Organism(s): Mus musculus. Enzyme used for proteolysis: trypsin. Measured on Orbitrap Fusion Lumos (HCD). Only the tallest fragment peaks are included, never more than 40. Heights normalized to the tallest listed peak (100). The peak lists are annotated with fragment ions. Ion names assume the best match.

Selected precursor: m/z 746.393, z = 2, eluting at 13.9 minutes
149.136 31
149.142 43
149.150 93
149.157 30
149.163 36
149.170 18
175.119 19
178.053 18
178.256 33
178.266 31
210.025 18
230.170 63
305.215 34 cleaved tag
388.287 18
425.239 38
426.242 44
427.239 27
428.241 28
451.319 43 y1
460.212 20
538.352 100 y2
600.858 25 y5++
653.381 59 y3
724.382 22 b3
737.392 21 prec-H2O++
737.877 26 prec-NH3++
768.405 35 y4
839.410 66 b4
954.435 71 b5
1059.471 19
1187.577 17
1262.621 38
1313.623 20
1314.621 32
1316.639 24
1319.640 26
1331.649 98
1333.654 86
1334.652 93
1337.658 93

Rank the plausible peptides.
C(cam)MK(tmtpro)DDSK(tmtpro), probability 99%

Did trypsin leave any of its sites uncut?
Yes, 1; the enzyme did not cut after K3.

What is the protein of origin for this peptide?
Troponin C, slow skeletal and cardiac muscles (Tnnc1, P19123), residues 84 to 90.

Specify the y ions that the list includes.
y1, y2, y3, y4 and y5.

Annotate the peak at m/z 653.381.
It is y3 at m/z 653.381: the last 3 residues (DSK), charge 1+.